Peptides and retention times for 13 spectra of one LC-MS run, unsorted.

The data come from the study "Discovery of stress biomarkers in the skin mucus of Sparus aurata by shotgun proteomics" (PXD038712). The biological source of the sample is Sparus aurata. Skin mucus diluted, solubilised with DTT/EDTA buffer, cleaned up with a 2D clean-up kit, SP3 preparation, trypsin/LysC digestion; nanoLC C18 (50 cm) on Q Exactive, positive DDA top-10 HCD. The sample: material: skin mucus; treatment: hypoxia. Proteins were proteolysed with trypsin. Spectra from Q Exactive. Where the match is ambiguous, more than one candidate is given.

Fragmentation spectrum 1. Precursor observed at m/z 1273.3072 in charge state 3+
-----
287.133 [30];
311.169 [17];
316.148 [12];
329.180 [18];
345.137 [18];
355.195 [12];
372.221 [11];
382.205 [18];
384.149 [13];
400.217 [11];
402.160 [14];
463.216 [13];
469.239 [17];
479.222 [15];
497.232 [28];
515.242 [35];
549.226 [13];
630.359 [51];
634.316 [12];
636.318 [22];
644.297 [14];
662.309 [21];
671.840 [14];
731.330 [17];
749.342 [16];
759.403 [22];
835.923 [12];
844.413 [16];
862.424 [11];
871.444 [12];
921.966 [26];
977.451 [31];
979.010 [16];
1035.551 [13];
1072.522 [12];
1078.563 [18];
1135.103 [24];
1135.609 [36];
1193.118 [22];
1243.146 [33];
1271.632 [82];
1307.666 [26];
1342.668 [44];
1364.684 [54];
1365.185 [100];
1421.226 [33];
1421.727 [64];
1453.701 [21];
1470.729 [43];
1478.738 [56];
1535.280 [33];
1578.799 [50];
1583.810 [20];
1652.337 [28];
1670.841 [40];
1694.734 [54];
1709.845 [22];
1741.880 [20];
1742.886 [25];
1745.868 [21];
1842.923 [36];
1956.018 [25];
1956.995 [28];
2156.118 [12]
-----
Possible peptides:
  LGSAADFSLDINETDLSLLTASIQAPSGRDEPC(cam)LLK | confident
Peaks accounted for:
630.359: y5
759.403: y6
1271.632: y11
636.318: y11(2+)
1342.668: y12
671.840: y12(2+)
1470.729: y13
1583.810: y14
1670.841: y15
835.923: y15(2+)
1741.880: y16
871.444: y16(2+)
1842.923: y17
921.966: y17(2+)
1956.018: y18
2156.118: y20
1078.563: y20(2+)
1135.103: y21(2+)
1243.146: y23(2+)
1307.666: y24(2+)
1364.684: y25(2+)
1421.226: y26(2+)
1478.738: y27(2+)
1535.280: y28(2+)
1578.799: y29(2+)
1652.337: y30(2+)
1709.845: y31(2+)
329.180: b4
400.217: b5
515.242: b6
662.309: b7
749.342: b8
862.424: b9
977.451: b10
1453.701: y13-NH3
311.169: b4-H2O
382.205: b5-H2O
497.232: b6-H2O
644.297: b7-H2O
731.330: b8-H2O
844.413: b9-H2O
1072.522: b11-H2O
372.221: a5
634.316: a7
287.133: GSAA internal
316.148: SLD internal
345.137: NET internal
463.216: DFSL internal
1135.609: y21(2+) isotope
1365.185: y25(2+) isotope
1421.727: y26(2+) isotope
1742.886: y16 isotope
RT (min): 146.6

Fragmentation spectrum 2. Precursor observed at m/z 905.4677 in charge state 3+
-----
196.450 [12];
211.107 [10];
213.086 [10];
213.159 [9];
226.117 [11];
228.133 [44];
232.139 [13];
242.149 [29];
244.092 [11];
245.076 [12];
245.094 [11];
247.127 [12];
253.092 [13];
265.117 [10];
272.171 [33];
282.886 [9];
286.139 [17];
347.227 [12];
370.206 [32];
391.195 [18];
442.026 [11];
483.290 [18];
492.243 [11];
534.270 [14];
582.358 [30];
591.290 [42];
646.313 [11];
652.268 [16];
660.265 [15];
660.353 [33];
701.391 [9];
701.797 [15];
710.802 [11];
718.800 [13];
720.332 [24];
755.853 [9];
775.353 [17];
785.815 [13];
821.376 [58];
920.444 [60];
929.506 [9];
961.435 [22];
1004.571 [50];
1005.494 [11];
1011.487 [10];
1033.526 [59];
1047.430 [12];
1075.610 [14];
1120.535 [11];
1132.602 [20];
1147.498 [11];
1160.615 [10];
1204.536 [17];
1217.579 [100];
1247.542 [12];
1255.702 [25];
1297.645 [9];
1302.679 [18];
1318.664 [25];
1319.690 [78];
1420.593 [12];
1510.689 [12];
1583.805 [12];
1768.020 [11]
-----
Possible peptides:
  LQQLVNANNASGSVGEVIVTEGC(cam)NLK | confident
Peaks accounted for:
534.270: y4
591.290: y5
720.332: y6
821.376: y7
920.444: y8
1033.526: y9
1132.602: y10
1318.664: y12
242.149: b2
370.206: b3
483.290: b4
582.358: b5
1297.645: b13
286.139: VGE internal
Likely interfering peptide: VQYTPM(ox)APGNYLISIK, 2+, precursor 905.97. Ions: b2 228.133, y3 347.227, b3 391.195, b4 492.243, b9 961.435, y9 1004.571, y10 1075.610, y12 1319.690, y14 1583.805
RT (min): 117.1

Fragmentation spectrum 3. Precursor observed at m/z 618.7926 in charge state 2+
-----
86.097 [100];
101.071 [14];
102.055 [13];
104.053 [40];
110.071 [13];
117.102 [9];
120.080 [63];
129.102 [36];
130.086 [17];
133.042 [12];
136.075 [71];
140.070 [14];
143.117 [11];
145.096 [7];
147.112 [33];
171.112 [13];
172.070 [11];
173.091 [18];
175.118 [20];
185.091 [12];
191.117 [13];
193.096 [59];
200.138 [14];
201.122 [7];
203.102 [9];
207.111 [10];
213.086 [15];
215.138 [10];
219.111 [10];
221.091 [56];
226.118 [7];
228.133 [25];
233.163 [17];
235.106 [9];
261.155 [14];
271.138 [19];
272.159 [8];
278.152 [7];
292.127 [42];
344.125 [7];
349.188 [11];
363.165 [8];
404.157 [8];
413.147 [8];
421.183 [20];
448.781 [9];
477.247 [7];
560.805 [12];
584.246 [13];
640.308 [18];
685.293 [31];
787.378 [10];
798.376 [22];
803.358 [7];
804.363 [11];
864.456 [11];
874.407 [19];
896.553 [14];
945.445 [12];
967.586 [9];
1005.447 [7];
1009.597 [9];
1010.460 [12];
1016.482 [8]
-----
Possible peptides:
  GYAFITYC(cam)NK | confident
Peaks accounted for:
147.112: y1
261.155: y2
421.183: y3
584.246: y4
685.293: y5
798.376: y6
945.445: y7
1016.482: y8
221.091: b2
292.127: b3
129.102: y1-H2O
130.086: y1-NH3
404.157: y3-NH3
193.096: a2
191.117: AF-CO internal
207.111: YA-CO internal
215.138: IT internal
219.111: AF internal
235.106: YA internal
86.097: L/I immonium
120.080: F immonium
133.042: C(cam) immonium
136.075: Y immonium
RT (min): 76.8

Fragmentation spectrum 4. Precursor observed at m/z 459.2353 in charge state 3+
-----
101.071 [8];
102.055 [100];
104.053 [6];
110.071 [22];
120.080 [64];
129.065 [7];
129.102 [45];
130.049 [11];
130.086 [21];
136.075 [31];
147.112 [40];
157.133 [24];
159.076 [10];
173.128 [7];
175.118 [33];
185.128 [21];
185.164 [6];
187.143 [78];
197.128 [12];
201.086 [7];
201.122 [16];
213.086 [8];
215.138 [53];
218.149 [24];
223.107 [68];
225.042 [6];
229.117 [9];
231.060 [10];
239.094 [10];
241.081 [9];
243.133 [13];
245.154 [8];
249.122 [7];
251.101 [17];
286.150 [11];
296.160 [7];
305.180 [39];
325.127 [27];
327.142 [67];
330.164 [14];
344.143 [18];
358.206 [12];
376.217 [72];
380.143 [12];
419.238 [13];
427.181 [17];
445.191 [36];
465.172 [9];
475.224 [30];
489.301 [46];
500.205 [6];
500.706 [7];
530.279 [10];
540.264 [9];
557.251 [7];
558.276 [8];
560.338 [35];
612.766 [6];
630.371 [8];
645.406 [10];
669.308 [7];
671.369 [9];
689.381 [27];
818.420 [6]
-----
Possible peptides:
  TIDDLEEALASAK | confident
Peaks accounted for:
147.112: y1
218.149: y2
305.180: y3
376.217: y4
489.301: y5
245.154: y5(2+)
560.338: y6
689.381: y7
818.420: y8
215.138: b2
330.164: b3
445.191: b4
558.276: b5
129.102: y1-H2O
130.086: y1-NH3
201.122: y2-NH3
358.206: y4-H2O
671.369: y7-H2O
197.128: b2-H2O
427.181: b4-H2O
540.264: b5-H2O
669.308: b6-H2O
187.143: a2
530.279: a5
157.133: AL-CO internal
159.076: AS internal
185.128: AL internal
201.086: EA internal
229.117: ID internal
231.060: DD internal
243.133: LE internal
344.143: IDD internal
102.055: E immonium
RT (min): 114.3

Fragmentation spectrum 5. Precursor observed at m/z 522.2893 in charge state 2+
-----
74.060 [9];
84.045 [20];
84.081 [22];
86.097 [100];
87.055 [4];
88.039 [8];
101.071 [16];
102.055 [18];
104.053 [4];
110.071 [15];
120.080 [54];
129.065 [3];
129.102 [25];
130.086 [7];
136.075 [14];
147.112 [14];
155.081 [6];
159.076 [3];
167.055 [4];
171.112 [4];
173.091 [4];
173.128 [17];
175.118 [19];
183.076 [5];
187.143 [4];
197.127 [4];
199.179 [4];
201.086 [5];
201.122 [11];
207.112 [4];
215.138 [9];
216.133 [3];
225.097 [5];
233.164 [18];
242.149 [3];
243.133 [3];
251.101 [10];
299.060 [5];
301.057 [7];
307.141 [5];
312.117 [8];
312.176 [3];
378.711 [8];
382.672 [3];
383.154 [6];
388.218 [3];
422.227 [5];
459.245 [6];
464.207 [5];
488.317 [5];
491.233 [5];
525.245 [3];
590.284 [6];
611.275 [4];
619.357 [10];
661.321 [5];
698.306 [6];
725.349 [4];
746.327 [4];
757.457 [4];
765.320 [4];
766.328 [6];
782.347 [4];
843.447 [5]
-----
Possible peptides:
  SLSHMLTVR | confident
Peaks accounted for:
175.118: y1
488.317: y4
619.357: y5
378.711: y6(2+)
843.447: y7
422.227: y7(2+)
201.122: b2
173.128: a2
74.060: T immonium
86.097: L/I immonium
104.053: M immonium
110.071: H immonium
RT (min): 56.6

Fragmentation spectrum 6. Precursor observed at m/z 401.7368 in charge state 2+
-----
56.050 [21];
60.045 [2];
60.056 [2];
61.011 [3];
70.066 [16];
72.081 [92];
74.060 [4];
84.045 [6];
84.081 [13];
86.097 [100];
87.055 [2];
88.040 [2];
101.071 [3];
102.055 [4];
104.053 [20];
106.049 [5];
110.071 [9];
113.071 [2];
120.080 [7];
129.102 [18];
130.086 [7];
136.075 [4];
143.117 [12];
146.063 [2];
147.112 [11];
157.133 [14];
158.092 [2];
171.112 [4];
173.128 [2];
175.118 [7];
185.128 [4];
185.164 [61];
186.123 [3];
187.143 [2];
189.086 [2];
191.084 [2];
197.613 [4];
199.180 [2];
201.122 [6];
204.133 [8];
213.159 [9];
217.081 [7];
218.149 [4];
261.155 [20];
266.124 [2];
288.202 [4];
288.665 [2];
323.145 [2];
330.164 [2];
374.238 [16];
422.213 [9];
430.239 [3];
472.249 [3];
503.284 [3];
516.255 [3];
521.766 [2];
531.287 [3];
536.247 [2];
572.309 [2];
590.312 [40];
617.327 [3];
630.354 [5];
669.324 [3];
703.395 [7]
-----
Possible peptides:
  VISELGGK | confident
Peaks accounted for:
147.112: y1
204.133: y2
261.155: y3
374.238: y4
503.284: y5
590.312: y6
703.395: y7
213.159: b2
129.102: y1-H2O
130.086: y1-NH3
186.123: y2-H2O
185.164: a2
143.117: LG-CO internal
171.112: LG internal
173.128: IS-CO internal
189.086: SE-CO internal
201.122: IS internal
217.081: SE internal
330.164: ISE internal
60.045: S immonium
72.081: V immonium
84.045: E-H2O immonium
84.081: K-NH3 immonium
86.097: L/I immonium
102.055: E immonium
RT (min): 27.6

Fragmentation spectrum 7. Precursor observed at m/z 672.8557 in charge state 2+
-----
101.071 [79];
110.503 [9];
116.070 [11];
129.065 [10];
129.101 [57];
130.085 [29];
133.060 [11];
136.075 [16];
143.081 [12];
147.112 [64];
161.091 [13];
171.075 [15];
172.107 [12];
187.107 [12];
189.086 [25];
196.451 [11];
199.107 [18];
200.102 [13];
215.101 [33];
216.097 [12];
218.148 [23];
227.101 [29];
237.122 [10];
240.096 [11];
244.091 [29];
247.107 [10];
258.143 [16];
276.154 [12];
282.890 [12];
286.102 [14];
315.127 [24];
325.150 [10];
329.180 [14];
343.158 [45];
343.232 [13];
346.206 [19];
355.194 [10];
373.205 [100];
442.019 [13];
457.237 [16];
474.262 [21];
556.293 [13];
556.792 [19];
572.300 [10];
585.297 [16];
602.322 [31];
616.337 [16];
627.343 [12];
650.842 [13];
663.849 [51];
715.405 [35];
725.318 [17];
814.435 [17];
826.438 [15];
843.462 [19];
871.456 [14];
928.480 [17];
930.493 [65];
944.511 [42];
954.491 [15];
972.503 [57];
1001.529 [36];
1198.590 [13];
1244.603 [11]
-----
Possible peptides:
  RLSATSPTGTPEK | probable
Peaks accounted for:
147.112: y1
276.154: y2
373.205: y3
616.337: b6
814.435: b8
871.456: b9
972.503: b10
1198.590: b12
129.101: y1-H2O
130.085: y1-NH3
258.143: y2-H2O
355.194: y3-H2O
954.491: b10-H2O
944.511: a10
663.849: prec-H2O(2+)
Likely interfering peptide: VDQASQLQQQAK, 2+, precursor 672.35. Ions: b2 215.101, y2 218.148, b3 343.158, y3 346.206, y4 474.262, y5 602.322, y6 715.405, y7 843.462, y8 930.493, y9 1001.529
RT (min): 23.7

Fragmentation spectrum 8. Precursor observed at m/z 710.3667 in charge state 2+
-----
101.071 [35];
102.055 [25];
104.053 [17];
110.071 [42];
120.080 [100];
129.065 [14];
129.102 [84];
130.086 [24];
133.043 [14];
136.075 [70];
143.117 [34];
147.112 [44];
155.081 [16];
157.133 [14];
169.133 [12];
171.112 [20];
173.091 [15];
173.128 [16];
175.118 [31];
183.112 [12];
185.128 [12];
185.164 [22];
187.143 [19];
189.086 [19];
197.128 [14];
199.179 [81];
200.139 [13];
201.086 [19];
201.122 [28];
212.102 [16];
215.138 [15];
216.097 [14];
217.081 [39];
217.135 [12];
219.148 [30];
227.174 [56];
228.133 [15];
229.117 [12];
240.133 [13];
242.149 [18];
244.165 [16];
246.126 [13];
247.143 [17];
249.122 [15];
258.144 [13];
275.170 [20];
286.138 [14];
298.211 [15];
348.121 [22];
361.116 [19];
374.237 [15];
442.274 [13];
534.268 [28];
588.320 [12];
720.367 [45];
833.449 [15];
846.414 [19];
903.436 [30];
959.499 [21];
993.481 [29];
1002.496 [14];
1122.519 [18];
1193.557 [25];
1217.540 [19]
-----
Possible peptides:
  LLAEC(cam)ISVC(cam)VGAK | probable
Peaks accounted for:
147.112: y1
275.170: y3
374.237: y4
534.268: y5
720.367: y7
833.449: y8
993.481: y9
1122.519: y10
1193.557: y11
227.174: b2
298.211: b3
129.102: y1-H2O
130.086: y1-NH3
200.139: y2-H2O
201.122: y2-NH3
258.144: y3-NH3
199.179: a2
228.133: VGA internal
361.116: AEC(cam) internal
102.055: E immonium
133.043: C(cam) immonium
RT (min): 99.6

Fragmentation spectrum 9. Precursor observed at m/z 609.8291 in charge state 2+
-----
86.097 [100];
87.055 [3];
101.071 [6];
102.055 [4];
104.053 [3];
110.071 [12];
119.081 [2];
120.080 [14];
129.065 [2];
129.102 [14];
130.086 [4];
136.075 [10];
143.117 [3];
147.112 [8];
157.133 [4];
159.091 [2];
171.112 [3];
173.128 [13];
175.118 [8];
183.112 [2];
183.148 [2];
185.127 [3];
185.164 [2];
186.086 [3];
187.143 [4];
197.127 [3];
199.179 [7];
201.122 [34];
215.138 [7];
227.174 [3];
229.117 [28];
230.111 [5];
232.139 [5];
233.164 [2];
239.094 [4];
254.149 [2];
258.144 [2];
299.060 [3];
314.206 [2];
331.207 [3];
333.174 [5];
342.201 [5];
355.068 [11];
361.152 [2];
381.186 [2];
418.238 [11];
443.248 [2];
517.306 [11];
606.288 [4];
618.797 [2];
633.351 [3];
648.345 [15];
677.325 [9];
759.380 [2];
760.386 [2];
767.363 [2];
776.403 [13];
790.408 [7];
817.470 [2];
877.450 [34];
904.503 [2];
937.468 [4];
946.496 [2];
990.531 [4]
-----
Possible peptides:
  DLITQMVSVGR | confident
Peaks accounted for:
175.118: y1
232.139: y2
331.207: y3
418.238: y4
517.306: y5
648.345: y6
776.403: y7
877.450: y8
990.531: y9
229.117: b2
342.201: b3
443.248: b4
759.380: y7-NH3
201.122: a2
314.206: a3
187.143: IT-CO internal
197.127: IT-H2O internal
199.179: LI-CO internal
215.138: IT internal
227.174: LI internal
230.111: TQ internal
361.152: TQM internal
86.097: L/I immonium
101.071: Q immonium
104.053: M immonium
RT (min): 126.3

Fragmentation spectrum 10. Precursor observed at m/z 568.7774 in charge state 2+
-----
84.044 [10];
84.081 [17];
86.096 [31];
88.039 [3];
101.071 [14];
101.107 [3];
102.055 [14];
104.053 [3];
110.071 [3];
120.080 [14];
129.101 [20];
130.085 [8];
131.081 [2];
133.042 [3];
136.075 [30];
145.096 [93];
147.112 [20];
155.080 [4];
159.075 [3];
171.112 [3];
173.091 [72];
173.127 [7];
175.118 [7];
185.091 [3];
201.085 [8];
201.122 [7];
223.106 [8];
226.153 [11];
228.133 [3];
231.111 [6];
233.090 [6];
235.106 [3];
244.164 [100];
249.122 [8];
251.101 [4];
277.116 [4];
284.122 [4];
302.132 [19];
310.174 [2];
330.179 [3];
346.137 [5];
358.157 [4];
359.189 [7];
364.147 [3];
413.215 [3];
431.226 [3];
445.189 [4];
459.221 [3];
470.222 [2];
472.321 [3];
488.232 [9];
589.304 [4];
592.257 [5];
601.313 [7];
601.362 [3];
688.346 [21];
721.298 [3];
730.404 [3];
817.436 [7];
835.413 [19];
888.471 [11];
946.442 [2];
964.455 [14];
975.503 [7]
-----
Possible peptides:
  TAEFSIEDPK | confident
Peaks accounted for:
147.112: y1
244.164: y2
359.189: y3
488.232: y4
601.313: y5
688.346: y6
835.413: y7
964.455: y8
173.091: b2
302.132: b3
129.101: y1-H2O
130.085: y1-NH3
226.153: y2-H2O
470.222: y4-H2O
946.442: y8-H2O
155.080: b2-H2O
284.122: b3-H2O
145.096: a2
173.127: SI-CO internal
201.085: AE internal
201.122: SI internal
235.106: FS internal
249.122: EF-CO internal
277.116: EF internal
346.137: EFS-H2O internal
358.157: IED internal
364.147: EFS internal
445.189: SIED internal
84.044: E-H2O immonium
84.081: K-NH3 immonium
86.096: L/I immonium
88.039: D immonium
101.107: K immonium
102.055: E immonium
120.080: F immonium
RT (min): 55.9

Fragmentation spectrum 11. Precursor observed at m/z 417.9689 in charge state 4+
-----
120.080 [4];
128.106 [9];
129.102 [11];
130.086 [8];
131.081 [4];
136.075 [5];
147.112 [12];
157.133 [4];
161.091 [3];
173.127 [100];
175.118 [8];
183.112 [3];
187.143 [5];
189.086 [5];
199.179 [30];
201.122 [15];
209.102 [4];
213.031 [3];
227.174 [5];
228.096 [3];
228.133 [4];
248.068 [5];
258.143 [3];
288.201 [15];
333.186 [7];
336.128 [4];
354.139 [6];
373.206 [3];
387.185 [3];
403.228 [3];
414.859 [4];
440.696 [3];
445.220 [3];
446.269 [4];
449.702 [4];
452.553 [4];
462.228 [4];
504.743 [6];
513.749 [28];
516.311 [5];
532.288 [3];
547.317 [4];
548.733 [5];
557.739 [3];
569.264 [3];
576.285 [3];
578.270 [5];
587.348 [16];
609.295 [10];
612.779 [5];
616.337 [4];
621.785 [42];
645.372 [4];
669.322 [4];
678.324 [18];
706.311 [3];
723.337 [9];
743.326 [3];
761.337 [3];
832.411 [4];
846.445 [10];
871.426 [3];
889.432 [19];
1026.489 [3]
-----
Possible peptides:
  SIIISEHGTDRSPEK | confident
Peaks accounted for:
147.112: y1
373.206: y3
616.337: y5
832.411: y7
889.432: y8
445.220: y8(2+)
1026.489: y9
513.749: y9(2+)
578.270: y10(2+)
621.785: y11(2+)
414.859: y11(3+)
678.324: y12(2+)
452.553: y12(3+)
201.122: b2
129.102: y1-H2O
130.086: y1-NH3
258.143: y2-H2O
871.426: y8-H2O
504.743: y9-H2O(2+)
569.264: y10-H2O(2+)
612.779: y11-H2O(2+)
669.322: y12-H2O(2+)
183.112: b2-H2O
173.127: a2
199.179: II-CO internal
227.174: II internal
336.128: SEH-H2O internal
354.139: SEH internal
RT (min): 36.4

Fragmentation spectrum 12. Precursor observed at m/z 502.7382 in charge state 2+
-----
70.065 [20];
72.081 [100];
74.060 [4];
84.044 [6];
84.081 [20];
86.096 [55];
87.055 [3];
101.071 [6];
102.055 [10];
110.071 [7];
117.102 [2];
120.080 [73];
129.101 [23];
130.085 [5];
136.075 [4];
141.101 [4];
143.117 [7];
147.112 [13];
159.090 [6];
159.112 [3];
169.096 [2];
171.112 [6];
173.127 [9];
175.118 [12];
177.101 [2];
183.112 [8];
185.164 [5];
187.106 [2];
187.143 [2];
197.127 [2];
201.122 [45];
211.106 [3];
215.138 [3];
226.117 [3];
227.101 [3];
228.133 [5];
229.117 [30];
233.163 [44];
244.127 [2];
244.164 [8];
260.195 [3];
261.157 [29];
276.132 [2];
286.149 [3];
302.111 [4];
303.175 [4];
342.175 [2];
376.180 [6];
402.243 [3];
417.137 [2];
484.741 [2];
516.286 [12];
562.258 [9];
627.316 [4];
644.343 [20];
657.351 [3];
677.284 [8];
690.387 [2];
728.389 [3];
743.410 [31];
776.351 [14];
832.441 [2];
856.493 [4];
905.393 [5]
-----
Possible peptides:
  VEVDWDNK | confident
Peaks accounted for:
147.112: y1
261.157: y2
376.180: y3
562.258: y4
677.284: y5
776.351: y6
905.393: y7
229.117: b2
129.101: y1-H2O
130.085: y1-NH3
244.127: y2-NH3
211.106: b2-H2O
201.122: a2
417.137: DWD internal
72.081: V immonium
84.044: E-H2O immonium
84.081: K-NH3 immonium
87.055: N immonium
102.055: E immonium
159.090: W immonium
Likely interfering peptide: FLVQNVQR, 2+, precursor 502.29. Ions: y1 175.118, y2 303.175, y3 402.243, y4 516.286, y5 644.343, y6 743.410, y7 856.493
RT (min): 46.8

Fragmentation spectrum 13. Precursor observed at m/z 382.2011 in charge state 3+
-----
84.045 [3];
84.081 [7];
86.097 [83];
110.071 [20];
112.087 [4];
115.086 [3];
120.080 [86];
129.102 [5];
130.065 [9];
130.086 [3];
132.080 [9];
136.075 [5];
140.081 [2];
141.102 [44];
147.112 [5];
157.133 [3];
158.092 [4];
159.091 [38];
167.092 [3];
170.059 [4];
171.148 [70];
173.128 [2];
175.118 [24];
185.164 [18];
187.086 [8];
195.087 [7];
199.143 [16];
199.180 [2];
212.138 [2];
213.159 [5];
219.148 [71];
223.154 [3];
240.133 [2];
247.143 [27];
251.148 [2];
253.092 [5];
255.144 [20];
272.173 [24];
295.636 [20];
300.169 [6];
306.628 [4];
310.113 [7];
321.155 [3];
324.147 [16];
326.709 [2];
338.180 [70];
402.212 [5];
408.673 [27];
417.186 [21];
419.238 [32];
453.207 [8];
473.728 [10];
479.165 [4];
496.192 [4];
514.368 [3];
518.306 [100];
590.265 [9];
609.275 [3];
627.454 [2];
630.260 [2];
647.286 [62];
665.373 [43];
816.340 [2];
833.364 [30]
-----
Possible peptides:
  VVLWGHDYR | confident
Peaks accounted for:
175.118: y1
338.180: y2
453.207: y3
590.265: y4
295.636: y4(2+)
647.286: y5
324.147: y5(2+)
833.364: y6
417.186: y6(2+)
473.728: y7(2+)
199.143: b2
158.092: y1-NH3
321.155: y2-NH3
630.260: y5-NH3
816.340: y6-NH3
408.673: y6-NH3(2+)
171.148: a2
167.092: GH-CO internal
185.164: VL-CO internal
195.087: GH internal
213.159: VL internal
253.092: HD internal
272.173: LW-CO internal
300.169: LW internal
310.113: GHD internal
496.192: WGHD internal
86.097: L/I immonium
110.071: H immonium
112.087: R-NH3 immonium
136.075: Y immonium
159.091: W immonium
RT (min): 74.9